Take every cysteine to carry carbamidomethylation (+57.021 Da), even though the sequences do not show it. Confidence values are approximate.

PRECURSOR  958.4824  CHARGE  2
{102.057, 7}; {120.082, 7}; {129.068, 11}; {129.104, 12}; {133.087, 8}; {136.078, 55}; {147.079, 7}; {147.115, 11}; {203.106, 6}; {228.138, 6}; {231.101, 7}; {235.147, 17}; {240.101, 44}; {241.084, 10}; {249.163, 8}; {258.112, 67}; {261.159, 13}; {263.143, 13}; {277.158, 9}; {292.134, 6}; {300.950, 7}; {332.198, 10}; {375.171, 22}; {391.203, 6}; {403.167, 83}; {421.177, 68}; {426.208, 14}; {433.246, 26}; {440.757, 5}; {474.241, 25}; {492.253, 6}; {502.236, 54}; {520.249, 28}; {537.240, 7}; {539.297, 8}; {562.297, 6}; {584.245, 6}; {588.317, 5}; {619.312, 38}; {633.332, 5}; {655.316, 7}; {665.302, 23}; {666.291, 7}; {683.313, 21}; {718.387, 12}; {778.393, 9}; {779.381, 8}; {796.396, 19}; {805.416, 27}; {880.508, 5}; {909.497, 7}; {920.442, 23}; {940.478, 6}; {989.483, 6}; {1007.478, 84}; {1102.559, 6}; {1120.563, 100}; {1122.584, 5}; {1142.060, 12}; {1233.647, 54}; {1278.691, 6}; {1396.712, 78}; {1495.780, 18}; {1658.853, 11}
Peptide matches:
  EQYVYIISDSVGETANK [99%]
Backbone bonds with an ion: 14 of 16
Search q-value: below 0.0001
Precursor neutral mass: 1914.950 Da
Order taken from the database: E1-Q2, G12-E13
Fragment matches:
147.115  y1
261.159  y2
332.198  y3
433.246  y4
619.312  y6
718.387  y7
805.416  y8
920.442  y9
1007.478  y10
1120.563  y11
1233.647  y12
1396.712  y13
1495.780  y14
1658.853  y15
258.112  b2
421.177  b3
520.249  b4
683.313  b5
796.396  b6
129.104  y1-H2O
1102.559  y11-H2O
240.101  b2-H2O
241.084  b2-NH3
403.167  b3-H2O
502.236  b4-H2O
665.302  b5-H2O
666.291  b5-NH3
778.393  b6-H2O
102.057  a1
492.253  a4
655.316  a5
203.106  internal ET-CO
231.101  internal ET
235.147  internal YV-CO
249.163  internal YI-CO
263.143  internal YV
277.158  internal YI
292.134  internal QY
391.203  internal QYV
426.208  internal YVY
539.297  internal YVYI
136.078  imm Y

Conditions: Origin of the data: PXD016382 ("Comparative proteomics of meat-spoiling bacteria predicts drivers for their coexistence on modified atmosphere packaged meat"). Sample conditions: material: bacterial cells; medium: meat simulation medium; time: exponential growth phase. For digestion, trypsin was used. Run on Q Exactive HF-X, fragmented with HCD.